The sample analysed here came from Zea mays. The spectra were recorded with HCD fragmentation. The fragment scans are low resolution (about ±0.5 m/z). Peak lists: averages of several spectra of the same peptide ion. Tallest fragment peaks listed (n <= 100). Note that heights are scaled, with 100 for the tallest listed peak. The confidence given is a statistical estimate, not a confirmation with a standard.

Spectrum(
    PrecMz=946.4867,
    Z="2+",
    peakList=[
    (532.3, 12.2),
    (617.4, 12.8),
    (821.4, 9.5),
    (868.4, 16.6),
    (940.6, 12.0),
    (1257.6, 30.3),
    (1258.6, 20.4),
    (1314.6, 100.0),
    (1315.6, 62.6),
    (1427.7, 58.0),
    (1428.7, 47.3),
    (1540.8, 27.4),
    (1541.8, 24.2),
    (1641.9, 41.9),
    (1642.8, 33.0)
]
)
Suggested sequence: IHTILGGFNASNYVTER
Estimated confidence: highly likely, 90%
Mods: none
Formula: C84H130N24O26
Calculated monoisotopic mass: 1890.9588 Da
Bonds covered: 6 of 16
Ions assigned:
617.4	b6-H2O
821.4	b8-H2O or y15++
868.4	y7
1257.6	y11
1258.6	y11 iso1
1314.6	y12
1315.6	y12 iso1
1427.7	y13
1428.7	y13 iso1
1540.8	y14
1541.8	y14 iso1
1641.9	y15
1642.8	y15 iso1